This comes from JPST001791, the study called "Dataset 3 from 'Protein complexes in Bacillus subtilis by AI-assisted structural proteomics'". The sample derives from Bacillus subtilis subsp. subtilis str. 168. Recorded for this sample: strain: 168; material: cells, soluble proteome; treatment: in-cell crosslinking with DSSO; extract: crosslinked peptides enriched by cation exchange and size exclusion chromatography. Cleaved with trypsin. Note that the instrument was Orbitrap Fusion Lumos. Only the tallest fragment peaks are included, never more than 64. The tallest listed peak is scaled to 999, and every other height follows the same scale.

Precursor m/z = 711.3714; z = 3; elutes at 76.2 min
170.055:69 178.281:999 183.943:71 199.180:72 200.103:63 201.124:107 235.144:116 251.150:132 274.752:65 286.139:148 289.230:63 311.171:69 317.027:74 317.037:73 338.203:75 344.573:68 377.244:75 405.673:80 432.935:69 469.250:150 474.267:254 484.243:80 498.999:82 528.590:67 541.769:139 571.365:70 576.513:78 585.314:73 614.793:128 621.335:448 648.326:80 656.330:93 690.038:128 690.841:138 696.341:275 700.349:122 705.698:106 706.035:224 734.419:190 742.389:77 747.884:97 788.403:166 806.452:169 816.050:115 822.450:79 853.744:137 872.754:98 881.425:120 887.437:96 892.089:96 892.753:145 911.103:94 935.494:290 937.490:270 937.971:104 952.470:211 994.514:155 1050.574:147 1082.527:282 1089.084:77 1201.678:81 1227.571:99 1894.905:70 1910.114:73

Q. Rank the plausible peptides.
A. LHGLIGTNMIM[Oxidation]NSIFGLER
Posterior probability: 99%

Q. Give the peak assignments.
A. 251.15 (b2), 311.17 (y5(2+)), 469.25 (b9(2+)), 474.27 (y4), 541.77 (y9(2+)), 621.34 (y5), 656.33 (b12(2+)), 690.04 (precursor-64(3+)), 690.84 (b13-18(2+)), 705.70 (precursor-17(3+)), 706.04 (precursor-17(3+) isotope), 734.42 (y6), 806.45 (b8), 935.49 (y8), 937.49 (b9), 1050.57 (b10), 1082.53 (y9)